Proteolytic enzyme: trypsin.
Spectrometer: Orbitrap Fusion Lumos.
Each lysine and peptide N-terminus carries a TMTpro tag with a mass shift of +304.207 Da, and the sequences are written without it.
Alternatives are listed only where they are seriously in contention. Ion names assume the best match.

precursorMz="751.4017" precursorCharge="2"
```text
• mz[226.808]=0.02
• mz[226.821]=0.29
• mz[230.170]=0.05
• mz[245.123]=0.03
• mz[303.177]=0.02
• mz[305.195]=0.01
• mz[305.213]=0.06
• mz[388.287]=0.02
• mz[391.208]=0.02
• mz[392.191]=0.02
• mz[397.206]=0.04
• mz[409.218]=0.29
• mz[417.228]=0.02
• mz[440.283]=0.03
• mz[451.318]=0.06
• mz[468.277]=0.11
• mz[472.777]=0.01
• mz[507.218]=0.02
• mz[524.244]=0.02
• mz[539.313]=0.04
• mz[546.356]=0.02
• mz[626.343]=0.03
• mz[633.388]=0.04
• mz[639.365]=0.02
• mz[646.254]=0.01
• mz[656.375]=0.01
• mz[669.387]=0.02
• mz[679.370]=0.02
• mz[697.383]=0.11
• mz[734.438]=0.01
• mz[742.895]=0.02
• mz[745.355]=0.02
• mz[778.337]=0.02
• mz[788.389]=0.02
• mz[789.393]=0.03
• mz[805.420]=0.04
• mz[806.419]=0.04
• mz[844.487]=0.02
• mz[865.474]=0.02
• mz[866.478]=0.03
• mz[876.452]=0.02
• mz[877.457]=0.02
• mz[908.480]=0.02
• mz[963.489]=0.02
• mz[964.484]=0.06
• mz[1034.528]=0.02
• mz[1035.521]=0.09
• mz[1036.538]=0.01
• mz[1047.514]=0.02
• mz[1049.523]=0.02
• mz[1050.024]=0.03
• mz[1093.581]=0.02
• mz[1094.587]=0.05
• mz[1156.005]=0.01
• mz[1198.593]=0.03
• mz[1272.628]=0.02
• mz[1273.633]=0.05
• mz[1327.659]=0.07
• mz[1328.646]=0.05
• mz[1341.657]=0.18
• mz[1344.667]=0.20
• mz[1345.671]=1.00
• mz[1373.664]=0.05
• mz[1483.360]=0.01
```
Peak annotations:
409.218	y3 +FSR
524.244	y4 +D
805.420	y7 +PAL
876.452	y8 +A
963.489	y9 +S
1034.528	y10 +A
468.277	b1 +Y
539.313	b2 +A
626.343	b3 +S
697.383	b4 +A
865.474	b6 +PA
1093.581	b8 +LD
245.123	y2-NH3
391.208	y3-H2O
392.191	y3-NH3
507.218	y4-NH3
788.389	y7-NH3
679.370	b4-H2O
440.283	a1
669.387	a4
742.895	parent-NH3++
397.206	int. PALD
305.213	intact tag
806.419	y7 M+1
877.457	y8 M+1
Leading candidate: YASAPALDFSR 99%
Mods: only the fixed ones; Explained intensity: 29%; Backbone bonds with an ion: 7 of 10; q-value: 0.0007; Peptide ends: one end was not made by the enzyme; Order taken from the database: P5-A6, F9-R11